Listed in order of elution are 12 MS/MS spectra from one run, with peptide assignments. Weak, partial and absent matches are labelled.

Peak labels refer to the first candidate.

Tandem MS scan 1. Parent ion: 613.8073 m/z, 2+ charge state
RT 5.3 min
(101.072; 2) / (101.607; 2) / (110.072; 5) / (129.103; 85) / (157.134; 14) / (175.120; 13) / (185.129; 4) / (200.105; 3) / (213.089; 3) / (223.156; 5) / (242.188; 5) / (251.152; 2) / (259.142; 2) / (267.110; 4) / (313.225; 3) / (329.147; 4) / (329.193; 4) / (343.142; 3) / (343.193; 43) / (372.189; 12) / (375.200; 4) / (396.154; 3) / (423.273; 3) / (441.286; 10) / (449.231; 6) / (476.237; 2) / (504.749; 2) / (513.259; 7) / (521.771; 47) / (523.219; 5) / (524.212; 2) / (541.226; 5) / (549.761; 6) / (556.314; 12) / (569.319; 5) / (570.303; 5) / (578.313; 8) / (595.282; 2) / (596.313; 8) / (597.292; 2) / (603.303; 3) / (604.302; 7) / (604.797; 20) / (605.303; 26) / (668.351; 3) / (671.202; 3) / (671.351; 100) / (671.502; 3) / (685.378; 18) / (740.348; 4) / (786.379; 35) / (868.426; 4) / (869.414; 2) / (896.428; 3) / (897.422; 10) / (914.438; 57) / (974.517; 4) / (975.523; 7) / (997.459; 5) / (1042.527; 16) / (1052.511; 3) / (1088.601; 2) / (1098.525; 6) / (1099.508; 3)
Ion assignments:
175.120,y(1) +R
603.303,y(4) +WQN
740.348,y(5) +H
868.426,y(7) +GA
997.459,y(8) +E
1098.525,y(9) +T
549.761,y(9)^2+
1052.511,b(9)
604.797,p-H2O^2+
605.303,p-NH3^2+
101.072,imm(Q)
110.072,imm(H)
Possible peptides:
* KTEGAHWQNR	85%
* something unlisted	15%
Protein: Pyruvate kinase (DEACI_2592, A0A8S0WZE6); Order not shown by the fragments: G4-A5, W7-N9

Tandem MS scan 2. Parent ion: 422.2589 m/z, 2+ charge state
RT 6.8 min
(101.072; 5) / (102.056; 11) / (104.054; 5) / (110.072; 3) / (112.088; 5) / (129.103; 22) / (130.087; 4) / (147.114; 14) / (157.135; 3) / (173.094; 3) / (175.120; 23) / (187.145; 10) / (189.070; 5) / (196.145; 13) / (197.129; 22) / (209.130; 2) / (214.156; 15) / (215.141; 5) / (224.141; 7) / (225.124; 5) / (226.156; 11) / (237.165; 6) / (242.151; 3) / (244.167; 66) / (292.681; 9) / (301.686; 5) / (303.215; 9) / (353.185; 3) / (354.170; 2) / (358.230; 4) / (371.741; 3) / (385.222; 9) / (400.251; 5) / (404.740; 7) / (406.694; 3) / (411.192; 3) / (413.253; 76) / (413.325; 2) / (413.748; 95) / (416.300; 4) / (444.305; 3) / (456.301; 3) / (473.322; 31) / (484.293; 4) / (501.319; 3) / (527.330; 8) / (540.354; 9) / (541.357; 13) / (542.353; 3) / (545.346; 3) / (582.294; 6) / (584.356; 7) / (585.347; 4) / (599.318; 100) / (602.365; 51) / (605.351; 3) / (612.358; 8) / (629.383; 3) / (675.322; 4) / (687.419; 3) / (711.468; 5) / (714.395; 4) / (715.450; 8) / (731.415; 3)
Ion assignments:
175.120,y(1) +R
303.215,y(2) +K
416.300,y(3) +L
473.322,y(4) +G
237.165,y(4)^2+
602.365,y(5) +E
301.686,y(5)^2+
715.450,y(6) +L
358.230,y(6)^2+
242.151,b(2) +QL
584.356,y(5)-H2O
292.681,y(5)-H2O^2+
224.141,b(2)-H2O
225.124,b(2)-NH3
353.185,b(3)-H2O
354.170,b(3)-NH3
411.192,b(4)-NH3
101.072,a(1)
214.156,a(2)
413.253,p-H2O^2+
413.748,p-NH3^2+
102.056,imm(E)
112.088,imm(R-NH3)
Possible peptides:
* QLEGLKR	99%
Protein: Resolvase, N-terminal catalytic domain protein (DEACI_0325, A0A8S0X6E1); Order not shown by the fragments: none

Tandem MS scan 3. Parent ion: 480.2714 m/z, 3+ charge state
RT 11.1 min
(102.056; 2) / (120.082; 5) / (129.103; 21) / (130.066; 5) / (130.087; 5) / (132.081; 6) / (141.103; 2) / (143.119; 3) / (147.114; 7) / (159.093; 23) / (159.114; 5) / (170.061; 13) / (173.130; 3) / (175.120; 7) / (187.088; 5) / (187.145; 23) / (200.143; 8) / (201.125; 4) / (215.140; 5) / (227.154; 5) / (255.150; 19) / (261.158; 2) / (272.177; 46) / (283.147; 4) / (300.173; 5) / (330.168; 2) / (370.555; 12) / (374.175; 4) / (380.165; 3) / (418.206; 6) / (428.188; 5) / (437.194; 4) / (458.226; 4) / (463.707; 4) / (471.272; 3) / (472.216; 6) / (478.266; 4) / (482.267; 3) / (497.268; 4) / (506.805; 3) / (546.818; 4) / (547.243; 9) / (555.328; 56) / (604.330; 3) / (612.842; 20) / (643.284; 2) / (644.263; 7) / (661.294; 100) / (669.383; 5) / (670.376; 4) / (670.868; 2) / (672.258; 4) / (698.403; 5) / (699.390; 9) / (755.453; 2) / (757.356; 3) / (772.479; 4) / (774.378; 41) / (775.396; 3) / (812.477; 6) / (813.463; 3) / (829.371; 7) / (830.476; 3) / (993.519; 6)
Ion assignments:
175.120,y(1) +R
506.805,y(8)^2+
555.328,y(9)^2+ +P
370.555,y(9)^3+
612.842,y(10)^2+ +D
669.383,y(11)^2+ +L
215.140,b(2) +TL
330.168,b(3) +D
546.818,y(9)-NH3^2+
604.330,y(10)-NH3^2+
187.145,a(2)
102.056,imm(E)
Possible peptides:
* TLDPKVREEVPR	90%
Protein: N-acyl-L-amino acid amidohydrolase (DEACI_0801, A0A8S0X6S2); Order not shown by the fragments: K5-P11

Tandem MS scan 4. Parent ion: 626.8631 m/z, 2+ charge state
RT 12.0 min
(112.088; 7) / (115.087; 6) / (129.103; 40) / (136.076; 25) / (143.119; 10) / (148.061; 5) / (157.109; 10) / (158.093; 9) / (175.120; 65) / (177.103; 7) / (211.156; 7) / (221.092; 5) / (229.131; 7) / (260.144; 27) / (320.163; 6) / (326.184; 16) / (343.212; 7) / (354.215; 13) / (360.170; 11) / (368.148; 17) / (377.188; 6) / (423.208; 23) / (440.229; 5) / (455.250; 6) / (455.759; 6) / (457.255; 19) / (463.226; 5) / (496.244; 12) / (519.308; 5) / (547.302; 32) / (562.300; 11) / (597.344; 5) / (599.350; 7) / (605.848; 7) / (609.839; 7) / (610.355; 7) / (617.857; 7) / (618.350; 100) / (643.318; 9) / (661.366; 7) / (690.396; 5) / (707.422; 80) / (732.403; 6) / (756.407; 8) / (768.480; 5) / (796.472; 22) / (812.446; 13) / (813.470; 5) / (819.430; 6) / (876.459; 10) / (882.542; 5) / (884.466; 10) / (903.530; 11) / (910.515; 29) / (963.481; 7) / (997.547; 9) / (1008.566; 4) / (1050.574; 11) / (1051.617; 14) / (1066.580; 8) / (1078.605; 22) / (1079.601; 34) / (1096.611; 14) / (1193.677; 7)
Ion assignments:
175.120,y(1) +R
343.212,y(3) +PA
457.255,y(4) +N
643.318,y(6) +GE
756.407,y(7) +L
884.466,y(8) +Q
997.547,y(9) +I
1096.611,y(10) +V
796.472,b(7)
910.515,b(8) +N
455.759,b(8)^2+
1078.605,b(10) +PA
157.109,y(1)-H2O
158.093,y(1)-NH3
229.131,y(2)-NH3
326.184,y(3)-NH3
440.229,y(4)-NH3
768.480,a(7)
617.857,p-H2O^2+
618.350,p-NH3^2+
112.088,imm(R-NH3)
Possible peptides:
* RVIQLGENPAR	99%
Protein: Exo-alpha-sialidase (DEACI_2063, A0A8S0Y4R9); Order not shown by the fragments: G6-E7, P9-A10
Probably co-isolated: GLYGRPPAPVAR [z=2] - b(5) 547.302, y(7) 707.422, b(8) 812.446, b(10) 1008.566, b(11) 1079.601

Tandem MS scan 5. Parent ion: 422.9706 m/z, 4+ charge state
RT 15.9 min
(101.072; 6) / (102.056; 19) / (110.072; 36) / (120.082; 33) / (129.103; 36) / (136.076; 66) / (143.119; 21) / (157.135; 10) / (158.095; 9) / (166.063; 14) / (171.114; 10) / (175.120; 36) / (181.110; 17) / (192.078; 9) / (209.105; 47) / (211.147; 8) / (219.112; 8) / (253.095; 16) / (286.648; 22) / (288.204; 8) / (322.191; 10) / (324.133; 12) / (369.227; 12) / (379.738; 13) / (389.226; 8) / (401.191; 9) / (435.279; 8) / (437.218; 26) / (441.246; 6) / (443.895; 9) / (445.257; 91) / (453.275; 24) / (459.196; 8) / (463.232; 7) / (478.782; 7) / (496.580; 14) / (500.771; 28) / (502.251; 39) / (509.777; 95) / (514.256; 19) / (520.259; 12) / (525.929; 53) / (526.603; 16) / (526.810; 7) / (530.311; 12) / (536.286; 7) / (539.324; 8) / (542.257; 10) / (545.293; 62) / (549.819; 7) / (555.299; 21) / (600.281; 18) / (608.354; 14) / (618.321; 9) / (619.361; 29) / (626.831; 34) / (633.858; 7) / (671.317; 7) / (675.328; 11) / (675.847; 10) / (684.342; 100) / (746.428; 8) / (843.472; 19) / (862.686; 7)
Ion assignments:
175.120,y(1) +R
288.204,y(2) +I
435.279,y(3) +F
619.361,y(5) +PS
445.257,y(7)^2+ +NR
509.777,y(8)^2+ +E
545.293,y(9)^2+ +A
626.831,y(10)^2+ +Y
684.342,y(11)^2+ +D
502.251,y(12)^3+ +H
525.929,y(13)^3+ +A
322.191,b(3) +LAH
437.218,b(4) +D
219.112,b(4)^2+
600.281,b(5) +Y
671.317,b(6) +A
158.095,y(1)-NH3
500.771,y(8)-H2O^2+
536.286,y(9)-H2O^2+
618.321,y(10)-NH3^2+
675.328,y(11)-H2O^2+
157.135,a(2)
181.110,internal-AH-CO
209.105,internal-AH
253.095,internal-HD
324.133,internal-AHD
102.056,imm(E)
110.072,imm(H)
120.082,imm(F)
136.076,imm(Y)
Possible peptides:
* LAHDYAENRPSFIR	99%
Protein: Dimethyl sulfoxide reductase DmsA (DEACI_1820, A0A8S0XWP5); Order not shown by the fragments: N8-R9, P10-S11

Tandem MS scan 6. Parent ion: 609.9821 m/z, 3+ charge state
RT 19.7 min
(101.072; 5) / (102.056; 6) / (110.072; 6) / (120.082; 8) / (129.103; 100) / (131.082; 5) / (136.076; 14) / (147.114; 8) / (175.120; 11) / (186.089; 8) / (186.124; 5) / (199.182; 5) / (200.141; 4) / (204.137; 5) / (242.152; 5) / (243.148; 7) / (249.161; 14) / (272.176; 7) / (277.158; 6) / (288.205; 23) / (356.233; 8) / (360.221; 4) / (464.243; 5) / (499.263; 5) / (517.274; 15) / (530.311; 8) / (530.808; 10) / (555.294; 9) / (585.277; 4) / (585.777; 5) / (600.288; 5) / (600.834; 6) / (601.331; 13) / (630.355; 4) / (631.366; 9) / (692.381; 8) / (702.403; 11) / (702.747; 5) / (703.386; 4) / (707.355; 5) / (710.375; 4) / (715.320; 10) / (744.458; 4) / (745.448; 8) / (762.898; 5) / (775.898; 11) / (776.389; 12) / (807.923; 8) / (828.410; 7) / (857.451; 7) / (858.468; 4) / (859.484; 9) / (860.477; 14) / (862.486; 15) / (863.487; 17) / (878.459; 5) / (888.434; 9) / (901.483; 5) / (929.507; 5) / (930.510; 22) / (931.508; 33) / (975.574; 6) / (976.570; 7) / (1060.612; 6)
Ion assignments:
175.120,y(1) +R
600.288,y(5)
715.320,y(6) +D
828.410,y(7) +L
464.243,y(8)^2+ +V
242.152,b(3) +AGL
901.483,b(9)
101.072,a(2)
110.072,imm(H)
Possible peptides:
* AGLLGKM[+15.9949]VDVLDSNHSR	90%
Protein: Alcohol dehydrogenase (DEACI_1273, A0A8S0X475); Order not shown by the fragments: A1-L3, L4-D9, S13-S16
Probably co-isolated: GGKIGLFGGAGVGK [z=2] - y(1) 147.114, y(2) 204.137, b(3) 243.148, b(4) 356.233, y(8) 692.381, y(10) 862.486, y(11) 975.574

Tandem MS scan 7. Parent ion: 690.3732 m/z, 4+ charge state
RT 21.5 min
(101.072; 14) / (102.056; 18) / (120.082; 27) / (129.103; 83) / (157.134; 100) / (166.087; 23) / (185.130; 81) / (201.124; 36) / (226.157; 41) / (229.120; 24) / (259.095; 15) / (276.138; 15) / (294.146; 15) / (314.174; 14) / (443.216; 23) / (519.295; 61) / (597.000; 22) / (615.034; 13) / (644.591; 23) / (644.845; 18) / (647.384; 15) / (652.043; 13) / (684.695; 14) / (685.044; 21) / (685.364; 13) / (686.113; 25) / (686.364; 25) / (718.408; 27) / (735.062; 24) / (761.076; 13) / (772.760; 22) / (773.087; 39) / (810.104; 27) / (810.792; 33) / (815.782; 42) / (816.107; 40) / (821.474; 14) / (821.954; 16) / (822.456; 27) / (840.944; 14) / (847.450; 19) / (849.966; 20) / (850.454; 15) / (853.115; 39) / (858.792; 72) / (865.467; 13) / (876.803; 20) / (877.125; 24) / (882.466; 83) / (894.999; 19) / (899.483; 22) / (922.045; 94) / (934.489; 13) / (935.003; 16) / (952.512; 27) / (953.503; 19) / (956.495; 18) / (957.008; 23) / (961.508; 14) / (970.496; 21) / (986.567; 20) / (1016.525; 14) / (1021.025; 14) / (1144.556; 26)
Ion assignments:
166.087,y(1) +F
294.146,y(2) +Q
519.295,y(4) +PK
647.384,y(5) +K
961.508,y(8) +NEA
821.474,y(15)^2+
894.999,y(16)^2+ +F
597.000,y(16)^3+
952.512,y(17)^2+ +D
735.062,y(20)^3+ +NGK
772.760,y(21)^3+ +L
815.782,y(22)^3+ +E
858.792,y(23)^3+ +E
882.466,y(24)^3+ +A
185.130,b(2) +LA
314.174,b(3) +E
443.216,b(4) +E
970.496,b(9)
899.483,b(17)^2+
956.495,b(18)^2+ +N
1021.025,b(19)^2+ +E
822.456,b(23)^3+
276.138,y(2)-H2O
840.944,b(16)-H2O^2+
157.134,a(2)
686.113,p-NH3^4+
201.124,internal-TV
226.157,internal-KP
259.095,internal-EE
101.072,imm(Q)
102.056,imm(E)
120.082,imm(F)
686.364,p-NH3^4+ M+1
Possible peptides:
* LAEELNGKDFGGRPLTVNEAKPKQF	99%
Protein: RNA recognition motif. (A.k.a. RRM, RBD, or RNP domain) (DEACI_0018, A0A8S0XA02); Order not shown by the fragments: N6-K8, G11-V17, P22-K23

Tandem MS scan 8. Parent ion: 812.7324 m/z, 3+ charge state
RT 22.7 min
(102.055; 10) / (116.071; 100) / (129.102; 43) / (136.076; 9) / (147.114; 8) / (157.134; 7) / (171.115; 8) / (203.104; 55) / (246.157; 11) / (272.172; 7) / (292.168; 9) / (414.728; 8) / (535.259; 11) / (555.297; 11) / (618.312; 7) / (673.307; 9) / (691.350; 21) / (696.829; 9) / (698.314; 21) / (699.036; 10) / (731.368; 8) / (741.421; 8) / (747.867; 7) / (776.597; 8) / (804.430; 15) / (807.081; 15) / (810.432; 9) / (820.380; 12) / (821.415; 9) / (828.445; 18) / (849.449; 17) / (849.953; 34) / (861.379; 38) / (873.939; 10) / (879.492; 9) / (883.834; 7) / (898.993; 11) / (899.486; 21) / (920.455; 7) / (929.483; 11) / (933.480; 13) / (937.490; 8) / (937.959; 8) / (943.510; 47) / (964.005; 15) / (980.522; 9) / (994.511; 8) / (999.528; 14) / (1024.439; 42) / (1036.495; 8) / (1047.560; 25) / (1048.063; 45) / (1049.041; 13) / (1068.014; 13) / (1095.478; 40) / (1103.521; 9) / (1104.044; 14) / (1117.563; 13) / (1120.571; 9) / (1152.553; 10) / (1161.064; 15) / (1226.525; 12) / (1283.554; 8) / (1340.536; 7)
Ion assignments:
116.071,y(1) +P
203.104,y(2) +S
943.510,y(8)
292.168,b(2) +YK
535.259,b(4) +QD
691.350,b(6) +GV
820.380,b(7) +E
933.480,b(8) +L
696.829,b(13)^2+
937.959,b(17)^2+
994.511,b(18)^2+ +L
1068.014,b(19)^2+ +M[+15.9949]
1117.563,b(20)^2+ +V
1161.064,b(21)^2+ +S
828.445,y(7)-H2O
414.728,y(7)-H2O^2+
1152.553,b(21)-NH3^2+
102.055,imm(E)
136.076,imm(Y)
Possible peptides:
* YKQDGVELTGGDETPQRLM[+15.9949]VSP	99%
Protein: AsnC protein (DEACI_1966, A0A8S0WGX5); Order not shown by the fragments: Y1-K2, Q3-D4, G5-V6, T9-E13, P15-R17

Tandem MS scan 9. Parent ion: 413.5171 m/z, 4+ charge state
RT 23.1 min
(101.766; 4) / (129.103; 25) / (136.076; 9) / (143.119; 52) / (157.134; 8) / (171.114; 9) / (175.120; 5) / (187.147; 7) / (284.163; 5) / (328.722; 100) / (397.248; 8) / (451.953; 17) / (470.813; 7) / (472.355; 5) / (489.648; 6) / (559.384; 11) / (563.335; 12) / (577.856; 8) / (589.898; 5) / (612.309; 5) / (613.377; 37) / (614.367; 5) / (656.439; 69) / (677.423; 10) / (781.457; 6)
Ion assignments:
175.120,y(1) +R
470.813,y(8)^2+
577.856,y(10)^2+ +DV
613.377,y(11)^2+ +A
677.423,y(12)^2+ +K
451.953,y(12)^3+
489.648,y(13)^3+ +L
781.457,b(8)-NH3
157.134,a(2)
Possible peptides:
* ALLKADVSLRPALKR	90%
Protein: Small ribosomal subunit protein uS9 (rpsI, A0A8S0W201); Order not shown by the fragments: A1-L2, D6-V7, S8-K14

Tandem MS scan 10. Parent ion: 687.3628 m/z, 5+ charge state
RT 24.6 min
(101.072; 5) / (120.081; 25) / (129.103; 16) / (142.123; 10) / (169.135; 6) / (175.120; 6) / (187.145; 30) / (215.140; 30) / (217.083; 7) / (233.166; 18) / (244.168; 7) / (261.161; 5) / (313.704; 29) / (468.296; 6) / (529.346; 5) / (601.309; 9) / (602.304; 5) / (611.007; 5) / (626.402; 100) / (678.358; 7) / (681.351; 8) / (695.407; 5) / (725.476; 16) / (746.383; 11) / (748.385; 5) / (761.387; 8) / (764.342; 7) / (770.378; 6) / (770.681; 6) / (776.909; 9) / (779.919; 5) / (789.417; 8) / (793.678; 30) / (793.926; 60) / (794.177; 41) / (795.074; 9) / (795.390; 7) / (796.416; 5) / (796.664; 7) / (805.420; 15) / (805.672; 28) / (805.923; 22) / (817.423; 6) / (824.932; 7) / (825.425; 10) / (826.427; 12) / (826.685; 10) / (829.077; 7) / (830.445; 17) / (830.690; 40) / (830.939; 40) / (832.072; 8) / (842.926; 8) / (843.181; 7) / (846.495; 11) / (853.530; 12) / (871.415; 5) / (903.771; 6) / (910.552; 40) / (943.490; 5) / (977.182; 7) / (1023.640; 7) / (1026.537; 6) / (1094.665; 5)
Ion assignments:
175.120,y(1) +R
529.346,y(4) +QII
626.402,y(5) +P
313.704,y(5)^2+
725.476,y(6) +V
853.530,y(7) +Q
910.552,y(8) +G
1023.640,y(9) +L
1094.665,y(10) +A
846.495,y(16)^2+
215.140,b(2) +IT
871.415,b(19)^2+
187.145,a(2)
101.072,imm(Q)
Possible peptides:
* ITDGGGGGRPDMAQAGGKDPGKVSEALGQVPQIIR	90%
Protein: Alanine--tRNA ligase (alaS, A0A8S0WYL7); Order not shown by the fragments: I1-T2, D3-D19, P20-E25, Q32-I34

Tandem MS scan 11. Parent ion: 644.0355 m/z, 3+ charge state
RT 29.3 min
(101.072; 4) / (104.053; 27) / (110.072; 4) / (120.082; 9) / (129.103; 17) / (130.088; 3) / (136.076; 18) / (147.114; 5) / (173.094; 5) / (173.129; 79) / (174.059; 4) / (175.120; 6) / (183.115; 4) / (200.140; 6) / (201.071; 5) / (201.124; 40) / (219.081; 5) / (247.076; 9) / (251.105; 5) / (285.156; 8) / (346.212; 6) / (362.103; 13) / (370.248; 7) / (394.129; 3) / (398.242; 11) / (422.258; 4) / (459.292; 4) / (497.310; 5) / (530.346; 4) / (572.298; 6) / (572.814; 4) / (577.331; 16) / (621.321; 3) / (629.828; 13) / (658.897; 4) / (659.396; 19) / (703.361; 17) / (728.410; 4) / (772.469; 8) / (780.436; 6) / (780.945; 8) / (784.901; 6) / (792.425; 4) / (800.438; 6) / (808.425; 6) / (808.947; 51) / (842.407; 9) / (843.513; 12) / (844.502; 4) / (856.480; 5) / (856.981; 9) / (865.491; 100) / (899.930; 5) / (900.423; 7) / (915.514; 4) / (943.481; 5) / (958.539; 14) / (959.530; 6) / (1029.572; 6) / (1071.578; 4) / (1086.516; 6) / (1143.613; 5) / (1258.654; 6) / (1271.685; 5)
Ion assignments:
147.114,y(1) +K
346.212,y(3) +AQ
459.292,y(4) +L
658.897,y(11)^2+
780.436,y(14)^2+ +GAD
808.947,y(15)^2+ +G
865.491,y(16)^2+ +L
577.331,y(16)^3+
201.124,b(2) +TV
572.298,b(11)^2+
1271.685,b(12) +K
129.103,y(1)-H2O
130.088,y(1)-NH3
800.438,y(15)-NH3^2+
856.480,y(16)-H2O^2+
856.981,y(16)-NH3^2+
183.115,b(2)-H2O
173.129,a(2)
101.072,imm(Q)
104.053,imm(M)
780.945,y(14)^2+ M+1
Possible peptides:
* TVLGGADREMLKSLLAQK	98%
Protein: uroporphyrinogen-III C-methyltransferase (DEACI_2418, A0A8S0X5L2); Order not shown by the fragments: T1-V2, G5-D7, R8-L11, S13-L14, A16-Q17
Probably co-isolated: MDDYFDNADAIEKNLR [z=3] - y(1) 175.120, b(2) 247.076, b(3) 362.103, y(4) 530.346, y(6) 772.469, y(7) 843.513, y(8) 958.539, y(9) 1029.572, y(10) 1143.613

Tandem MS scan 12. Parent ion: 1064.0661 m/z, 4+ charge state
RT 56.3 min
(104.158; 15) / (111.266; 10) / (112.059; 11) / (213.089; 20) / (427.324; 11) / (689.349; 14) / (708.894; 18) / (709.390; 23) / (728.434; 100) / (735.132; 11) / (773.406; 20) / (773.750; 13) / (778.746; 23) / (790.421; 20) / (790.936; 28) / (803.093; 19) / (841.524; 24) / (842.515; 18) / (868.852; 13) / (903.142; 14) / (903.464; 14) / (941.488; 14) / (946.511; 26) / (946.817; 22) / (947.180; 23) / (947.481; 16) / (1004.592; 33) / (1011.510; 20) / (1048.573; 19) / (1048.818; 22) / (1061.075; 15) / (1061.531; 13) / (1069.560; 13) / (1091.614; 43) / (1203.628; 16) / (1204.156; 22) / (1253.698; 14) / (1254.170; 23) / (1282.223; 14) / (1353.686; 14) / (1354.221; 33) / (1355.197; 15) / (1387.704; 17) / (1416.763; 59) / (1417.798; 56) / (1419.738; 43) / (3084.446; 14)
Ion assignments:
728.434,y(6)
841.524,y(7) +L
1004.592,y(8) +Y
1091.614,y(9) +S
1416.763,y(12) +PDL
708.894,y(12)^2+
790.421,b(13)^2+
1011.510,b(17)^2+
1203.628,b(21)^2+
773.406,y(13)-H2O^2+
689.349,internal-PDLSYL
709.390,y(12)^2+ M+1
Possible peptides:
* RRPEPKPNSEQFIPVDMVITAVGQM[+15.9949]PDLSYLPLTLER	55%
* something unlisted	45%

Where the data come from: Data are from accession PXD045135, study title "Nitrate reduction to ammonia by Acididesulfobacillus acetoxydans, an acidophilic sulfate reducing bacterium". This sample is of Acididesulfobacillus acetoxydans origin. Acididesulfobacillus acetoxydans, an acidophilic sulfate reducer, was grown with nitrate or sulfate as electron acceptor to find enzymes of dissimilatory nitrate reduction to ammonium. Comparative proteomics of four biological replicates per condition was performed. Sample details: strain: DSM 29876; material: cells; medium: anoxic basal medium with glycerol and yeast extract; time: mid-exponential phase; treatment: sulfate as electron acceptor (20 mM sulfate). Peptides were generated by digestion with trypsin. Instrument used: Orbitrap Exploris 480. Fragmentation used: HCD.